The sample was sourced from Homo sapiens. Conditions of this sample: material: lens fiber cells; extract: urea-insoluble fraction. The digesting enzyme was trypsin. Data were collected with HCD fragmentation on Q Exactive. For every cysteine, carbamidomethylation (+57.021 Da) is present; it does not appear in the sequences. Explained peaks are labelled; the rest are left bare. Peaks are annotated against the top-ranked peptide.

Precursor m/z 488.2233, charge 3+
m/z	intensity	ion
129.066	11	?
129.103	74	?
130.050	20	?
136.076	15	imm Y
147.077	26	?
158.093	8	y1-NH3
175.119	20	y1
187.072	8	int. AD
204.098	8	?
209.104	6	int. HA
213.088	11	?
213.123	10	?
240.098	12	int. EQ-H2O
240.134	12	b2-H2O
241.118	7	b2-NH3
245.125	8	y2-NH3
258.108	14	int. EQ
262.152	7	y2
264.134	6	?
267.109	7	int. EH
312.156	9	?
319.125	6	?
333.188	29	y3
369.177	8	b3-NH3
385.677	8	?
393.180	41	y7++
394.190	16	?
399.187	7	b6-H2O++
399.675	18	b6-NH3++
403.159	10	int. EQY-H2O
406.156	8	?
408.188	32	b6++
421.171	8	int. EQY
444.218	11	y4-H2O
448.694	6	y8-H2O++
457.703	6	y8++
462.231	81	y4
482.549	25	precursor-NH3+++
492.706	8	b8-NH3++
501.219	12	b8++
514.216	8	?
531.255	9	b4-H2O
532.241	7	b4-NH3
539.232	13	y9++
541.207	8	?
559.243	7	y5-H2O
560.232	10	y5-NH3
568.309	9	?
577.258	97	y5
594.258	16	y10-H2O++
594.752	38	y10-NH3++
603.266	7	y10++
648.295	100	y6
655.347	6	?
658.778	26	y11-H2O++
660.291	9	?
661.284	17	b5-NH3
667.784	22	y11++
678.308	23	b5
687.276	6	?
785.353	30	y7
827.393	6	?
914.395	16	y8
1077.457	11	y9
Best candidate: KEQYEHADEASR, probability 99%
PTMs: none; Calculated monoisotopic mass: 1461.6484 Da; Intensity explained: 77%; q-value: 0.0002; Source protein: Filensin (BFSP1, Q12934); Position in protein: 12-23; Neutral mass: 1461.648 Da